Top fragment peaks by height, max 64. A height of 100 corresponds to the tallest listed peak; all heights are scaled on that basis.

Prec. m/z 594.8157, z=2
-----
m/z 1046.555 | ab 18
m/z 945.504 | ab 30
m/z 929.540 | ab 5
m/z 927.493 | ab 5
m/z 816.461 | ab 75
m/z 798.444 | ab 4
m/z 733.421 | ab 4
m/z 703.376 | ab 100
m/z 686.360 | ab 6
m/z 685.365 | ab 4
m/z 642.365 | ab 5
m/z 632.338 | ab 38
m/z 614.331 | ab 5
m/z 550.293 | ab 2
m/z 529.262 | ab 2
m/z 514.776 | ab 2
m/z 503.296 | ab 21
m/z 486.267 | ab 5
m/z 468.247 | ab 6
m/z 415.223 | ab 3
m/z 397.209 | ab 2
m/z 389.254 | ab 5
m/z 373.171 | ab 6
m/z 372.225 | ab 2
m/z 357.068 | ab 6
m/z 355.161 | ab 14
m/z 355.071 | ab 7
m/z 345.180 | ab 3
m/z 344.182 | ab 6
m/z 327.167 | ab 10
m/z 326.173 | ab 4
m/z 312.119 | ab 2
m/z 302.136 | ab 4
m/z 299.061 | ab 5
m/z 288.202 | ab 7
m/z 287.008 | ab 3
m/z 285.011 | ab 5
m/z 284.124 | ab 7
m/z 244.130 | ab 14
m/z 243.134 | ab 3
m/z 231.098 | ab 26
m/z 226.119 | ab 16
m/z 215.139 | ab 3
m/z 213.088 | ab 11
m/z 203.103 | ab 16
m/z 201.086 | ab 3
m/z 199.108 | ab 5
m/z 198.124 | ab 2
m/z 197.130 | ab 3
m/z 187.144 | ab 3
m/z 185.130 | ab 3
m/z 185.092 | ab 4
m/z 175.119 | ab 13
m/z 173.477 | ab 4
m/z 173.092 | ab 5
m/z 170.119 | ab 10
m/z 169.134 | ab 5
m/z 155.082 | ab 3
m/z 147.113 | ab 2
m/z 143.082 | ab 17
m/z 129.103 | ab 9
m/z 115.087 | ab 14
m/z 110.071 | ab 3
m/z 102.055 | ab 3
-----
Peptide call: AATELAENK(hib)R [90%]
Elemental formula: C49H85N15O19; Mass error: +1.9 ppm; Intensity explained: 82%; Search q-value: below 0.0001; From protein: Microtubule-actin cross-linking factor 1, isoforms 1/2/3/4 (Macf1, Q9QXZ0); Protein's organism: Mus musculus; Residues whose order the peaks leave open: none
Labelled peaks: 102.055 -> imm. E; 115.087 -> a2; 143.082 -> b2; 155.082 -> int. AT-H2O; 173.092 -> int. AT; 175.119 -> y1; 185.130 -> int. LA; 201.086 -> int. AE; 203.103 -> int. TE-CO; 213.088 -> int. TE-H2O; 215.139 -> int. EL-CO; 226.119 -> b3-H2O; 231.098 -> int. TE; 243.134 -> int. EL; 244.130 -> b3; 284.124 -> int. ATE-H2O; 302.136 -> int. ATE; 326.173 -> int. TEL-H2O; 344.182 -> int. TEL; 345.180 -> a4; 355.161 -> b4-H2O; 372.225 -> y2-NH3; 373.171 -> b4; 389.254 -> y2; 415.223 -> int. ATEL; 468.247 -> b5-H2O; 486.267 -> y3-NH3; 503.296 -> y3; 514.776 -> y8-H2O²⁺; 529.262 -> int. AENK(hib); 550.293 -> y9-H2O²⁺; 614.331 -> y4-H2O; 632.338 -> y4; 685.365 -> y5-H2O; 703.376 -> y5; 798.444 -> y6-H2O; 816.461 -> y6; 927.493 -> y7-H2O; 945.504 -> y7; 1046.555 -> y8

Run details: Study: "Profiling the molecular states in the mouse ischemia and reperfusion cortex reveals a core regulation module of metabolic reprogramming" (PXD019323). Taxon: Mus musculus. The peptides result from digestion with trypsin. Fragmentation: HCD; instrument: Q Exactive Plus.